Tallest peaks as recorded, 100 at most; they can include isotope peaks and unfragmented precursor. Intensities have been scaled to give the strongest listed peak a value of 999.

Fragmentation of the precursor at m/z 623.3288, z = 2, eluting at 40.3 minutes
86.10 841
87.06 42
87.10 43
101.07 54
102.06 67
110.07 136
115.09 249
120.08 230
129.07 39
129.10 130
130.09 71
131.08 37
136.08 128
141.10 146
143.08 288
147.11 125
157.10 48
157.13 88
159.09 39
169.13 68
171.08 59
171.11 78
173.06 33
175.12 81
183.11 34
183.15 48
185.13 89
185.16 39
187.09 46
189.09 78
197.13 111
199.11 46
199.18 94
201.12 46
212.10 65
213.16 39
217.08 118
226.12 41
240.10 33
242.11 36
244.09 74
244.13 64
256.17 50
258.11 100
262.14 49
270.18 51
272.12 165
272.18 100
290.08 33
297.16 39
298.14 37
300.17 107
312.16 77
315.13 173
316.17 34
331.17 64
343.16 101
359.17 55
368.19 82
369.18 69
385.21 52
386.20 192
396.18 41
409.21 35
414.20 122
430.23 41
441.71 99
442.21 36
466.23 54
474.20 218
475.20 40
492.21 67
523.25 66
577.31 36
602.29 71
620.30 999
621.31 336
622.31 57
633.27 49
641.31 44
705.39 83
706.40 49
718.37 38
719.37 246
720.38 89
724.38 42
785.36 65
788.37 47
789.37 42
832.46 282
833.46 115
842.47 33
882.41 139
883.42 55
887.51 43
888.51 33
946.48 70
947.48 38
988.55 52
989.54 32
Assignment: AADGVIVPGGFDK
Confidence in the match: secure, 99%
Chemical formula: C56H88N14O18 | Monoisotopic mass: 1244.6401 Da | Share of listed intensity explained: 65%
Peak identities:
620.30 y6+
86.10 imm L/I
621.31 y6+ iso1
143.08 b2+
832.46 y8+
115.09 a2+
719.37 y7+
120.08 imm F
474.20 internal PGGFD
386.20 a5+
315.13 b4+
272.12 internal DGV
129.10 y1-H2O+
147.11 y1+
414.20 b5+
833.46 y8+ iso1
197.13 internal VP
343.16 internal ADGV
258.11 b3+
720.38 y7+ iso1
705.39 b8-H2O+
244.09 internal ADG
602.29 y6-H2O+
130.09 y1-NH3+
169.13 internal VP-CO
523.25 y5+
212.10 internal PGG
244.13 y2-H2O+
622.31 y6+ iso2
466.23 y4+
988.55 y10+
385.21 internal DGVI
270.18 internal GVI
706.40 b8-H2O+ iso1
262.14 y2+
157.10 internal GV
87.10 imm L/I iso1
396.18 b5-H2O+
475.20 internal PGGFD iso1
213.16 internal VI
185.16 internal VI-CO
409.21 y3+
173.06 internal DG
240.10 b3-H2O+
989.54 y10+ iso1

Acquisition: The peptides come from proteins digested with trypsin. Fragmentation was carried out by HCD.